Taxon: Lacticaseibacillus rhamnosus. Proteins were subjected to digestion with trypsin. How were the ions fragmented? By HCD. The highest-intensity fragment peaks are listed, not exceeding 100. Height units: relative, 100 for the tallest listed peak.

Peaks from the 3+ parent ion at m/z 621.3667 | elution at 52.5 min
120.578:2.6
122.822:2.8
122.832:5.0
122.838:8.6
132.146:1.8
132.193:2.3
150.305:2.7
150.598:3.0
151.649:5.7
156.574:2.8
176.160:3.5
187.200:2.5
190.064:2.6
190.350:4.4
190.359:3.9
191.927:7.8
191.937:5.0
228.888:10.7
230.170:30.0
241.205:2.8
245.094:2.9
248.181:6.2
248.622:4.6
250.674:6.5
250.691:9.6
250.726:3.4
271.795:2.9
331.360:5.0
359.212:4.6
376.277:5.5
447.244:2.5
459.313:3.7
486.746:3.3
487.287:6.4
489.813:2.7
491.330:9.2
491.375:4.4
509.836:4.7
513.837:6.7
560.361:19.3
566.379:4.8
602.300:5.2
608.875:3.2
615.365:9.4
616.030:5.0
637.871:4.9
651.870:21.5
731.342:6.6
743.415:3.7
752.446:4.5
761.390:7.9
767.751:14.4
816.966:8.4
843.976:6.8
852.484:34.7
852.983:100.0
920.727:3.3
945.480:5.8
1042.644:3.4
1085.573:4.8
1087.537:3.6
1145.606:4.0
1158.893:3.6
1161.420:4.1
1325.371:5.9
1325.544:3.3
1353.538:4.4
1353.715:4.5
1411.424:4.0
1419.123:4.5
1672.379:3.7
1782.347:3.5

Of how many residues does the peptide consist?
It contains 10 residues.

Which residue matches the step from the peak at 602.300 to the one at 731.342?
The gap comes to 129.042. The residue that fits is glutamate (E), residue mass 129.043.

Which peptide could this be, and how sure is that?
[TMT6plex]-ENEEITK[TMT6plex]PSK[TMT6plex] (high, 99%)

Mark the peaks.
cleaved tag	230.170
b1	359.212
y1	376.277
y4²⁺	459.313
y5²⁺	509.836
y3	560.361
y6²⁺	566.379
b3	602.300
precursor-H2O³⁺	615.365
b7²⁺	651.870
b4	731.342
y9²⁺	752.446
b6	945.480

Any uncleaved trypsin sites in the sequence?
There are none.

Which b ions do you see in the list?
b1, b3, b4, b6 and b7.

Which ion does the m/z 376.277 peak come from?
What appears at m/z 376.277 is y1, namely the last residue (K), charge 1+.

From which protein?
DUF4044 domain-containing protein (BWR10_05180, A0AAX0K1Z7), residues 20 to 29 (other genes whose proteins hold it: 1).